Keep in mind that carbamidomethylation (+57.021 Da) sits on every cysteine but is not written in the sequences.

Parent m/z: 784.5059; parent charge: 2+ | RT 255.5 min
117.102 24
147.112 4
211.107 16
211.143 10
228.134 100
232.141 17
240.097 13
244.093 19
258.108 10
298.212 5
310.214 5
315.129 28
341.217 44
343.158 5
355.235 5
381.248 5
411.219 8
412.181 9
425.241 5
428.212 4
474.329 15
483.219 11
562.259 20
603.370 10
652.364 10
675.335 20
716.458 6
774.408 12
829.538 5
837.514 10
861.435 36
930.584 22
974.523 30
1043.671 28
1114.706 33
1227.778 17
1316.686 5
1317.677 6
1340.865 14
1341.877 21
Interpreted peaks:
y1: 147.112
b2-NH3: 211.107
b2: 228.134
LLA internal: 298.212
b3: 341.217
QLL internal: 355.235
y5: 603.370
y6: 716.458
y7: 829.538
y8: 930.584
y9: 1043.671
y10: 1114.706
y12: 1340.865
y12 iso1: 1341.877
ID: VQLLALTLLE[+14.0157]TLVK (prob. 0.25); something unlisted (prob. 0.75)
Neutral mass: 1566.997 Da

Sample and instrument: Enzymatic digestion was performed using trypsin. The data come from Q Exactive.